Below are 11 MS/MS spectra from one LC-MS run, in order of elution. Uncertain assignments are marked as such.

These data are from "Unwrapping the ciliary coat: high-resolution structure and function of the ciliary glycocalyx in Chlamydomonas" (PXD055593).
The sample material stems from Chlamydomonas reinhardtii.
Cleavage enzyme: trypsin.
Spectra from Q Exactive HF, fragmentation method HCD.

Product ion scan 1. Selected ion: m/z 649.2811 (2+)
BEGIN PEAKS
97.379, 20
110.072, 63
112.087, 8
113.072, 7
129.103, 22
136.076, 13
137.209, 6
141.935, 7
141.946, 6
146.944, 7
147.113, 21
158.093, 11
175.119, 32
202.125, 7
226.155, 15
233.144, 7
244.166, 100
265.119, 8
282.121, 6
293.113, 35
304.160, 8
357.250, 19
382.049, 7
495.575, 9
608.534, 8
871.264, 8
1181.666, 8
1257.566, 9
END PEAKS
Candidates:
- KM(+15.99)QM(+15.99)DAADAER - 0.60
Annotation:
| m/z | ion |
|---|---|
| 175.119 | y1 |
| 304.160 | y2 |
| 158.093 | y1-NH3 |
| 112.087 | imm(R-NH3) |

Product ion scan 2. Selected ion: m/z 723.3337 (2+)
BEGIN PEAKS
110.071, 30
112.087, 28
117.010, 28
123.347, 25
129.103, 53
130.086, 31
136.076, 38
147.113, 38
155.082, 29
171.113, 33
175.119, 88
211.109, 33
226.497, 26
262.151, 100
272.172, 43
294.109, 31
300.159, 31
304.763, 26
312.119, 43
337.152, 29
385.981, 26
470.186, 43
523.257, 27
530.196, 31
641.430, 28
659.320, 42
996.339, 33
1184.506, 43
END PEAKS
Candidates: none found

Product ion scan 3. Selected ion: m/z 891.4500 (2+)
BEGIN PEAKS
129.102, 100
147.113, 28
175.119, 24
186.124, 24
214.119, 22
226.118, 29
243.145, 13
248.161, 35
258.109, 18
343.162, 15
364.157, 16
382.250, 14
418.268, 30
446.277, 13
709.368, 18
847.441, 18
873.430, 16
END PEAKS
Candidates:
- KNVEATTYDAAAEGLTK - 0.90
PTMs: none
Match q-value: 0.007
Protein: EF-hand domain-containing protein (CHLRE_12g505250v5, A8IJV3)
Location: 26-42
Annotation:
| m/z | ion |
|---|---|
| 147.113 | y1 |
| 248.161 | y2 |
| 418.268 | y4 |
| 243.145 | b2 |
| 129.102 | y1-H2O |
| 226.118 | b2-NH3 |
| 214.119 | int. AAA |
| 258.109 | int. DAA |
| 343.162 | int. NVE |

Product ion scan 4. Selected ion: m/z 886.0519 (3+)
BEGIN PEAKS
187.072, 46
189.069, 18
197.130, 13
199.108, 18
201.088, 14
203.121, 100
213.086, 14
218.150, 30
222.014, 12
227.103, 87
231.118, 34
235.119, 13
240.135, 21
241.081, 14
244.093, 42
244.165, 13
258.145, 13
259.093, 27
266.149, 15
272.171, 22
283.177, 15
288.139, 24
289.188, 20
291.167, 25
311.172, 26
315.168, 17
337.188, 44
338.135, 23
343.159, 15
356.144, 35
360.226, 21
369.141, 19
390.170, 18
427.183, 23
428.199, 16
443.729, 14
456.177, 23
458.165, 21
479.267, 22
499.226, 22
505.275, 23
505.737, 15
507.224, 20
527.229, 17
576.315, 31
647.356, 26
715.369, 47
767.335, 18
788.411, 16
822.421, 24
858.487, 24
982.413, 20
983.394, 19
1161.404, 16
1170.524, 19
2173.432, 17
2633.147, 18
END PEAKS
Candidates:
- VMGEGVEEEPEYHPDQDPEEAAAK - 0.90
PTMs: none
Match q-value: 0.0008
Annotation:
| m/z | ion |
|---|---|
| 218.150 | y2 |
| 289.188 | y3 |
| 360.226 | y4 |
| 715.369 | y7 |
| 1170.524 | y11 |
| 231.118 | b2 |
| 288.139 | b3 |
| 203.121 | a2 |
| 244.093 | int. GEG |
| 338.135 | int. EEP-H2O |
| 356.144 | int. EEP |
| 390.170 | int. PEY |
| 427.183 | int. PEEA |
| 456.177 | int. PDQD |
| 527.229 | int. PEYH |

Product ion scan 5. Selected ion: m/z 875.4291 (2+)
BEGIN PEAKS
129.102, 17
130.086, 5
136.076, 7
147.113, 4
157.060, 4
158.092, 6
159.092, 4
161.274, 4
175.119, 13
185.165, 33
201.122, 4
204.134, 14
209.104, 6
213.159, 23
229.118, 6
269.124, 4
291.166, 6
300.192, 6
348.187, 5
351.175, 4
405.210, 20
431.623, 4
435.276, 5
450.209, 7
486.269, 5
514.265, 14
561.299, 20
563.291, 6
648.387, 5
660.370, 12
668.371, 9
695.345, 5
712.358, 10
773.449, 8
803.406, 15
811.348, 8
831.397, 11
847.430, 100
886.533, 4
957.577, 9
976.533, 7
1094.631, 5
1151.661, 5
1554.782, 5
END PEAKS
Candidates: no confident match
Several fragments fit a peptide of similar m/z: IVSNPSGHALLVGVGGSGK/2 at m/z 874.99, with y1 147.113, y2 204.134, b2 213.159, y3 291.166, b3 300.192, y4 348.187, y5 405.210, y7 561.299, y8 660.370, y9 773.449, y10 886.533, y11 957.577, y12 1094.631, y13 1151.661

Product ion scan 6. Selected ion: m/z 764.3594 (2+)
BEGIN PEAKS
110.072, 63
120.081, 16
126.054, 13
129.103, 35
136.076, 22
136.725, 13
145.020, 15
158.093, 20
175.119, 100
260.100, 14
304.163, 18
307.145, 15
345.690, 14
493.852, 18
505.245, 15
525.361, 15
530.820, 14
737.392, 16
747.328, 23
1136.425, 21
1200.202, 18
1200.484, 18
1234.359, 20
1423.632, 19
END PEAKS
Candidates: no reliable match

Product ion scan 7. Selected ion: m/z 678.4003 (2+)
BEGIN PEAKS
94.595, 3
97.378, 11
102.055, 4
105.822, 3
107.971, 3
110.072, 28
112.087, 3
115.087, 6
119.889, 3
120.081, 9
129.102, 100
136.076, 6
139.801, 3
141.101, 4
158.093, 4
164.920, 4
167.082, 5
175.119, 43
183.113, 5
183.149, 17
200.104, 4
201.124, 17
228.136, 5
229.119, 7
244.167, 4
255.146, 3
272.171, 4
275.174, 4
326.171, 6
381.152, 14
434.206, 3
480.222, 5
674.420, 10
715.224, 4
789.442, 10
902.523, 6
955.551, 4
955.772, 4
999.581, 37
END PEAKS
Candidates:
- EVKPIDITATLR - 0.90
PTMs: none
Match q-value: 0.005
Protein: Intraflagellar transport protein 27 (IFT27, A8HN58)
Location: 5-16
Annotation:
| m/z | ion |
|---|---|
| 175.119 | y1 |
| 674.420 | y6 |
| 789.442 | y7 |
| 902.523 | y8 |
| 999.581 | y9 |
| 229.119 | b2 |
| 158.093 | y1-NH3 |
| 102.055 | a1 |
| 201.124 | a2 |
| 326.171 | int. PID |
| 112.087 | imm(R-NH3) |

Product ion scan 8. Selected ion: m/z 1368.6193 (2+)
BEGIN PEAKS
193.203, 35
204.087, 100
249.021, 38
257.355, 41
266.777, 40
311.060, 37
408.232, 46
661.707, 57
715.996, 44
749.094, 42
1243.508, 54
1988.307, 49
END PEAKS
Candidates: none found

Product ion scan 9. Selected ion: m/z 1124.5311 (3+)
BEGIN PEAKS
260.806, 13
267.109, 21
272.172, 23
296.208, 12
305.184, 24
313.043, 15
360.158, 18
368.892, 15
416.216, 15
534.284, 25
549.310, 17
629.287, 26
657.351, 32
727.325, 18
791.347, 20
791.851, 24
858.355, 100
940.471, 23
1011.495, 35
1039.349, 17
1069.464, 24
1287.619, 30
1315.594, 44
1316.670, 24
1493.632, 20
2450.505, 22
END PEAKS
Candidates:
- NDERVEDPNFVHEIAGFSYFGETAITQTGK - 0.60
Annotation:
| m/z | ion |
|---|---|
| 305.184 | y3 |
| 534.284 | y5 |
| 858.355 | b7 |
| 1069.464 | b9 |
| 1315.594 | b11 |
| 791.347 | b13²⁺ |
| 416.216 | y4-NH3 |
| 791.851 | b13²⁺+i |

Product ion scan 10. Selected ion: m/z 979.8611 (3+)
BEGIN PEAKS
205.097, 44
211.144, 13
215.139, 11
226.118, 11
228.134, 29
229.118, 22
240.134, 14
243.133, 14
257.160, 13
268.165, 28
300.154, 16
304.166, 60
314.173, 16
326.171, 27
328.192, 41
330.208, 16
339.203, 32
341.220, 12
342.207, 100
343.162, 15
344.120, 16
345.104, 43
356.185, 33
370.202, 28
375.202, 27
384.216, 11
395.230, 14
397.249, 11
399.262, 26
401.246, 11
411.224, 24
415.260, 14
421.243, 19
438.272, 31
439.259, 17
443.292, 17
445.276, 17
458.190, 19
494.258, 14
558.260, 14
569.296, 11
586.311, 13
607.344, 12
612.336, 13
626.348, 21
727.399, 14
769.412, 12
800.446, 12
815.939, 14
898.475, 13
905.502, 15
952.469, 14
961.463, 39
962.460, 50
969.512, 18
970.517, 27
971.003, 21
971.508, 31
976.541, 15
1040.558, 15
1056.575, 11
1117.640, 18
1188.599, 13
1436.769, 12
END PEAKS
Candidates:
- GFVALETPAVAVLNVEGMVAANLLM(+15.99)YTK - 0.90
PTMs: oxidation on M25
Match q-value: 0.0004
Annotation:
| m/z | ion |
|---|---|
| 411.224 | y3 |
| 558.260 | y4 |
| 898.475 | y7 |
| 969.512 | y8 |
| 1040.558 | y9 |
| 205.097 | b2 |
| 304.166 | b3 |
| 375.202 | b4 |
| 1056.575 | b11 |
| 607.344 | y5-CH4SO |
| 952.469 | y8-NH3 |

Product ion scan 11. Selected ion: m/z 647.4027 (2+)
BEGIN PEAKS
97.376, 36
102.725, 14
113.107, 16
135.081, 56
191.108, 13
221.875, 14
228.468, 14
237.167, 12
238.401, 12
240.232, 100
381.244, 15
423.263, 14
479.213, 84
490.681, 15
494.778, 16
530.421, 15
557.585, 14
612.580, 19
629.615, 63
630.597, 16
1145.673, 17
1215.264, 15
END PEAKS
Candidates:
- VLAKKMTVLYK - 0.45
Annotation:
| m/z | ion |
|---|---|
| 423.263 | y3 |